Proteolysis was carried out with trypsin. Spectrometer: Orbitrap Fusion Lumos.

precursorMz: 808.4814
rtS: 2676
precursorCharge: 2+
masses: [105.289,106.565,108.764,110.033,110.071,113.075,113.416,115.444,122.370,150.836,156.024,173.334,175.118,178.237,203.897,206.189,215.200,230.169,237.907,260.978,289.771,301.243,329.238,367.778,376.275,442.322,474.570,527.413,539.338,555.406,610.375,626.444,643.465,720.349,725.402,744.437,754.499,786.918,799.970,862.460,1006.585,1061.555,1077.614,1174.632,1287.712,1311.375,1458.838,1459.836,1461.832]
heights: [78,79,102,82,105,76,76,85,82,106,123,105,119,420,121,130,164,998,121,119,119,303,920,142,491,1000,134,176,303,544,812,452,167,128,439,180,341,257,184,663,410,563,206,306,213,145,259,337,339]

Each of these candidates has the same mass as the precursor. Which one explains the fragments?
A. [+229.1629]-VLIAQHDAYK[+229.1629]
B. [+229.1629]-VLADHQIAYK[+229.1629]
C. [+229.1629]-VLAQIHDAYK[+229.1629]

Pick A, [+229.1629]-VLIAQHDAYK[+229.1629]. Matched b and y ions by option: 15 for A, 9 for B and 12 for C.

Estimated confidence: 99%
Interpreted peaks:
110.07,imm H
230.17,intact tag
301.24,a1
329.24,b1
376.28,y1
442.32,b2
527.41,a3
539.34,y2
555.41,b3
610.38,y3
626.44,b4
725.40,y4
754.50,b5
799.97,p-NH3^2+
862.46,y5
1006.59,b7
1061.56,y7
1077.61,b8
1174.63,y8
1287.71,y9